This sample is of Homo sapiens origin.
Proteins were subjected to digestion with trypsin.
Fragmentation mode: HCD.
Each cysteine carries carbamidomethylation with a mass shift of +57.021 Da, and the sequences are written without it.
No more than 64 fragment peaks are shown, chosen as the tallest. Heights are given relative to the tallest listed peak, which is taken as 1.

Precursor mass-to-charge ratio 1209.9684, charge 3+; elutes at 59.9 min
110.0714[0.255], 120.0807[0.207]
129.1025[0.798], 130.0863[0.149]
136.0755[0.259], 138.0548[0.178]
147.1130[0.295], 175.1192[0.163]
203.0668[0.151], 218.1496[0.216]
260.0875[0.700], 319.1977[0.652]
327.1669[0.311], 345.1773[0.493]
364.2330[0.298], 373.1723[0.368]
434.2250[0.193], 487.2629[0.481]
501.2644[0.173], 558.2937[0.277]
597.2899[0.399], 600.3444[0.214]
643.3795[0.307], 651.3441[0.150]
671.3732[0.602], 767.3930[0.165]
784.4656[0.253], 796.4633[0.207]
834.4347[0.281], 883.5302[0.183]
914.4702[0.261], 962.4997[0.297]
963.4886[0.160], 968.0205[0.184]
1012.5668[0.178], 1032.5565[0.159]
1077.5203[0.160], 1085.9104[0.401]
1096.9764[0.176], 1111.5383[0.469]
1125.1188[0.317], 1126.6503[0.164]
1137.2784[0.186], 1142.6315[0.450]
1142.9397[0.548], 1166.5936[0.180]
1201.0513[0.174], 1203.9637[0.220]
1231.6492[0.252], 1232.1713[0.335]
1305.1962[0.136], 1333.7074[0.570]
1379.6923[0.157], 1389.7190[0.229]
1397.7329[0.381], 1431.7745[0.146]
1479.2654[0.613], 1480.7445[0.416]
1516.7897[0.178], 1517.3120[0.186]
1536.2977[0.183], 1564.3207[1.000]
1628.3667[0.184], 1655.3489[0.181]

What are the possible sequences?
1. SDGIKGLYQGFNVSVQGIIIYRAAYFGIYDTAK, 0.99

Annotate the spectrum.
mz,ion
120.0807,imm F
129.1025,y1-H2O
130.0863,y1-NH3
136.0755,imm Y
147.1130,y1
203.0668,b2
218.1496,y2
260.0875,b3
319.1977,y3
345.1773,a4
373.1723,b4
434.2250,y4
501.2644,b5
558.2937,b6
597.2899,y5
643.3795,a7
671.3732,b7
767.3930,y7
834.4347,b8
914.4702,y8
962.4997,b9
968.0205,y17^2
1077.5203,y9
1125.1188,y20^2
1166.5936,b11
1203.9637,prec-H2O^3
1231.6492,y22^2
1232.1713,b23-NH3^2
1305.1962,y23^2
1333.7074,y24^2
1379.6923,b13
1397.7329,y25^2
1479.2654,y26^2
1564.3207,y28^2
1628.3667,y29^2
1655.3489,b30^2